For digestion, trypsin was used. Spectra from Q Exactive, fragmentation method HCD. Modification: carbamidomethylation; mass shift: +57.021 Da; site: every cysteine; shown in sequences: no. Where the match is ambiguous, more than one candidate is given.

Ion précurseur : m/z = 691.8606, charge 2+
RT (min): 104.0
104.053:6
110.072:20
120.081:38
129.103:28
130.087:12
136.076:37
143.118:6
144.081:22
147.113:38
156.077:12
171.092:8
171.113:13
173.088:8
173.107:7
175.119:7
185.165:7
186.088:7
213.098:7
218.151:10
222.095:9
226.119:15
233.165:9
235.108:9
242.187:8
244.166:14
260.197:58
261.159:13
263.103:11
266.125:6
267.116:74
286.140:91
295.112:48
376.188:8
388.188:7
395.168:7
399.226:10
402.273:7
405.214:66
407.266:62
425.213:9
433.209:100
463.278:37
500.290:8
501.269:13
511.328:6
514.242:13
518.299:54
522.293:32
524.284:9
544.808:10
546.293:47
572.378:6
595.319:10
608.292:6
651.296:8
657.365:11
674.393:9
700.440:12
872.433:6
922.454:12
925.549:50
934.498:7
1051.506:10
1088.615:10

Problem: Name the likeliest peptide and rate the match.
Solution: MYYPQQAVAIAK
Probability: 99%

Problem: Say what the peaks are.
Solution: [(104.053, "imm. M"), (129.103, "y1-H2O+"), (130.087, "y1-NH3+"), (136.076, "imm. Y"), (147.113, "y1+"), (218.151, "y2+"), (267.116, "a2+"), (295.112, "b2+"), (402.273, "y4+"), (425.213, "int(PQQA)"), (463.278, "y9++"), (524.284, "int(PQQAV)"), (544.808, "y10++"), (572.378, "y6+"), (595.319, "int(PQQAVA)"), (700.440, "y7+"), (925.549, "y9+"), (1088.615, "y10+")]

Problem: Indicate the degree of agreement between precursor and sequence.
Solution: theoretical_mz=691.8605; error=+0.2 ppm.

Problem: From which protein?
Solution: MICOS complex subunit (APOO, A0A8V0XI49, Gallus gallus), residues 189 to 200.